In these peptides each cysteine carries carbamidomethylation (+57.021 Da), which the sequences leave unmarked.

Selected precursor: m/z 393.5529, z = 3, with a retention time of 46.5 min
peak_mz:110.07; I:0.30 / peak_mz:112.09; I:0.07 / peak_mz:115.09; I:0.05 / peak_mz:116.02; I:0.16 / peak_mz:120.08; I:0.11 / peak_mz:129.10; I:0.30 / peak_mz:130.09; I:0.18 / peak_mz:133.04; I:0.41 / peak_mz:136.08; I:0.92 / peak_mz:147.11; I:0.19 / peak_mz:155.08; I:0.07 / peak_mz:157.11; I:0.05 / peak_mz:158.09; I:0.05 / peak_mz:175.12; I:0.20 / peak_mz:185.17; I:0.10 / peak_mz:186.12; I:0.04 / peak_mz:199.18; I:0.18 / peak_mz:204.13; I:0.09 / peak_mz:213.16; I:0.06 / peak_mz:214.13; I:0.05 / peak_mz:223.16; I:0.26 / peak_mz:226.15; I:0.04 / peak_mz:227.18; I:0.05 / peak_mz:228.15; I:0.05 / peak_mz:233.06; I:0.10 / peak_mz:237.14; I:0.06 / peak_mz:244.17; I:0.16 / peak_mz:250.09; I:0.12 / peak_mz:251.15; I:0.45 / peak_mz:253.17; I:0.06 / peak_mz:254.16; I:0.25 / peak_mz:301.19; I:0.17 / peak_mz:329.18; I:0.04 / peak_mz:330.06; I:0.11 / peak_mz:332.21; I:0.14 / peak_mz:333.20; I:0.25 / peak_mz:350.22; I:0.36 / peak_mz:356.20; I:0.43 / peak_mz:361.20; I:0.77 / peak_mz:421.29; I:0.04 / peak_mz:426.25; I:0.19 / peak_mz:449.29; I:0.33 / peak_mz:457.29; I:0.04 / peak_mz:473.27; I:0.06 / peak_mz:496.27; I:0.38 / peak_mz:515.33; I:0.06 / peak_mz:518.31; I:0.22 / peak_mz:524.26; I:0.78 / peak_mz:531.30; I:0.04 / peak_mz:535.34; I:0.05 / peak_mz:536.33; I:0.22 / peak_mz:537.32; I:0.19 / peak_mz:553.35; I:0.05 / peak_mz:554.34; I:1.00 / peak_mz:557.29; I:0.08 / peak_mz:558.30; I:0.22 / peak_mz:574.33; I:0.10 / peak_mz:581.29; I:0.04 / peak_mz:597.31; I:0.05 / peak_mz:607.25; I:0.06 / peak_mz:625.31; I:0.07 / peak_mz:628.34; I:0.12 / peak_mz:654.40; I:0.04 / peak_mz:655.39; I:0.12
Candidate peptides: {"RGFYTPRPGK": "confident"}
Calculated monoisotopic mass: 1177.6356 Da
Error: +1.1 ppm
Protein: E3 ubiquitin-protein ligase UBR5 (UBR5, O95071)
Location: 2511-2520
Taxon: Homo sapiens
Stretches of unproven order: R1-G2
Peak assignments: immonium R-NH3 112.09; immonium F 120.08; y1-H2O 129.10; y1-NH3 130.09; immonium Y 136.08; y1 147.11; internal PG 155.08; y2-H2O 186.12; y2 204.13; b2 214.13; internal PR 254.16; y3 301.19; a3 333.20; b3 361.20; y4 457.29; a4 496.27; b4 524.26; y5-NH3 537.32; y5 554.34; a5 597.31; b5 625.31; y6 655.39

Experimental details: The origin of the sample is Homo sapiens. Sample conditions: strain: HEK293T; material: cells; method: Q Exactive, data-dependent MS/MS. The digest was prepared with trypsin. Precursors were fragmented using HCD.